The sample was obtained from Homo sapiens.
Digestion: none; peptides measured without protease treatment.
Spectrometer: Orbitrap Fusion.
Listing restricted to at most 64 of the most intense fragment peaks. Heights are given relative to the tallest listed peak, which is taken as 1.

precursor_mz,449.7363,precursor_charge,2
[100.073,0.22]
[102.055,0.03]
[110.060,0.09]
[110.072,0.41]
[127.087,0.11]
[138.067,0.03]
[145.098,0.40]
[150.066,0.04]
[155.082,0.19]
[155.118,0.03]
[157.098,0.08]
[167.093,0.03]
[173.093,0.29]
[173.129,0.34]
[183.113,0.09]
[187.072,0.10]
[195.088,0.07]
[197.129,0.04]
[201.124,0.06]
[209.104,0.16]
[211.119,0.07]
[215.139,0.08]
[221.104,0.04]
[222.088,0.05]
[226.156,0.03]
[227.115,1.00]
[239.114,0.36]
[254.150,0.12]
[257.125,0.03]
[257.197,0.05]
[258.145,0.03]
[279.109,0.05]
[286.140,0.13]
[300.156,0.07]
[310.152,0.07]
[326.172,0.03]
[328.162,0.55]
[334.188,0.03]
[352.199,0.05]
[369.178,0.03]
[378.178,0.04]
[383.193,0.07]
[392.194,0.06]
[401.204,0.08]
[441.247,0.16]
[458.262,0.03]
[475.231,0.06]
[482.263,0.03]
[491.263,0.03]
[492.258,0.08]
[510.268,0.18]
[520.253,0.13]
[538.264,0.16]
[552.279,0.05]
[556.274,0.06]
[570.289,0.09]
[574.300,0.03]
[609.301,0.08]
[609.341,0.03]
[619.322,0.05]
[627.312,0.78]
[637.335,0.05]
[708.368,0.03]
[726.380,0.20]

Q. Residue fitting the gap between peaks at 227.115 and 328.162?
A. For a gap of 101.047, the match is threonine (T), with residue mass 101.048.

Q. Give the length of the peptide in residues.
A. Number of residues: 9.

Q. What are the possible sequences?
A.
1. ATVGEITHA (99%)

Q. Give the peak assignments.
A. y2 227.115, y6 627.312, y3 328.162, Imm-H 110.072, a2 145.098, internal TH 239.114, internal TV-28 173.129, b2 173.093, y7 726.380, b2-18 155.082, y4 441.247, y2-18 209.104, internal VGE 286.140, b3-18 254.150, internal GE 187.072, internal TV-18 183.113, y5 570.289, internal VG 157.098, internal GEIT 401.204, y6-18 609.301, internal IT 215.139, internal GEI 300.156, internal TH-28 211.119, y3-18 310.152, internal TV 201.124, y5-18 552.279, internal ITH 352.199, internal IT-18 197.129, internal TH-18 221.104, y7-18 708.368, Imm-E 102.055, internal TVG 258.145, internal ITH-18 334.188

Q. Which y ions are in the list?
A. y2, y3, y4, y5, y6 and y7.

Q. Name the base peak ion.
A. At m/z 227.115: y2, corresponding to the last 2 residues (HA), charge 1+.

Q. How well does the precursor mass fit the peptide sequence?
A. Computed m/z 449.7351, giving +2.7 ppm error.

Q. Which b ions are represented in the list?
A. b2.